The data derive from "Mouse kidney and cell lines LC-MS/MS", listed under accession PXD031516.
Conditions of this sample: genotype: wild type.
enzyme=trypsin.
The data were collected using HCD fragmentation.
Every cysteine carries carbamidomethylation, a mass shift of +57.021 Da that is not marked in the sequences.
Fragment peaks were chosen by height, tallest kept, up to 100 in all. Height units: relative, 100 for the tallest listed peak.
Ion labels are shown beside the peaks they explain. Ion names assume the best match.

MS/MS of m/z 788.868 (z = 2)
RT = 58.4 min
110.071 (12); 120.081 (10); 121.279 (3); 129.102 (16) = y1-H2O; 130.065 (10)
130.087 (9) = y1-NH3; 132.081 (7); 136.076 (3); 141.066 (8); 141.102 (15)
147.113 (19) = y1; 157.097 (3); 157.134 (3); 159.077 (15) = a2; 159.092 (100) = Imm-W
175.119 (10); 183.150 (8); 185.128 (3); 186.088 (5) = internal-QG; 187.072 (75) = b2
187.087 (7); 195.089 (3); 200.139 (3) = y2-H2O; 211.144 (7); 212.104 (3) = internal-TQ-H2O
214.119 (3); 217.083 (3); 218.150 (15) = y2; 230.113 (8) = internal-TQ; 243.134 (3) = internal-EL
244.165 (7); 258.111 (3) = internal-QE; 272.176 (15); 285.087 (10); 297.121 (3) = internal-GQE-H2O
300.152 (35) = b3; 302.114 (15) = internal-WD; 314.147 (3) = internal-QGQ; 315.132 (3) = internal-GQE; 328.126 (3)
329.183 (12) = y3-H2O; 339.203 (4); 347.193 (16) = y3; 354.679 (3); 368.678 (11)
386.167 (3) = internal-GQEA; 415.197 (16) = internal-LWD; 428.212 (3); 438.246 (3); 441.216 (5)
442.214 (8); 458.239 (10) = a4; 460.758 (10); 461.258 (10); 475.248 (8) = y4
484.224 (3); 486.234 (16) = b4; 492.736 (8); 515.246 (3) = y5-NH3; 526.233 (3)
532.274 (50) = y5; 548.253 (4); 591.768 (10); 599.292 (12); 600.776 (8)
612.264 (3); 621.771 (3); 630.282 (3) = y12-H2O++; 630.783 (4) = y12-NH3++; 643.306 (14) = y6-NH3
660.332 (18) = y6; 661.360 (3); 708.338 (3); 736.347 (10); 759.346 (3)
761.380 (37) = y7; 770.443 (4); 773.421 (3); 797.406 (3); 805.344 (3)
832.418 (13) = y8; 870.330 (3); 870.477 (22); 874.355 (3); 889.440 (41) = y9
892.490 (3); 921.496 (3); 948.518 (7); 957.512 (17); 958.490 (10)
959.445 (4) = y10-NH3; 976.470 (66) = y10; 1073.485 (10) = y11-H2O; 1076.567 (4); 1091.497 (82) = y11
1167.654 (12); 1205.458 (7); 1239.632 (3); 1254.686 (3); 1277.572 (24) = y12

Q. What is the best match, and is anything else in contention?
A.
  GELWDSGATQGQEAK: 0.99

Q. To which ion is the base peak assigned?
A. The signal at m/z 159.092 corresponds to Imm-W, namely the immonium ion of tryptophan.

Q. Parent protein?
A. WASH complex subunit 2 (Washc2, Q6PGL7), residues 637 to 651.

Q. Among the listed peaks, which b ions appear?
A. b2, b3 and b4.

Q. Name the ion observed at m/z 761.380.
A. The identity of the m/z 761.380 peak is y7: the last 7 residues (TQGQEAK), charge 1+.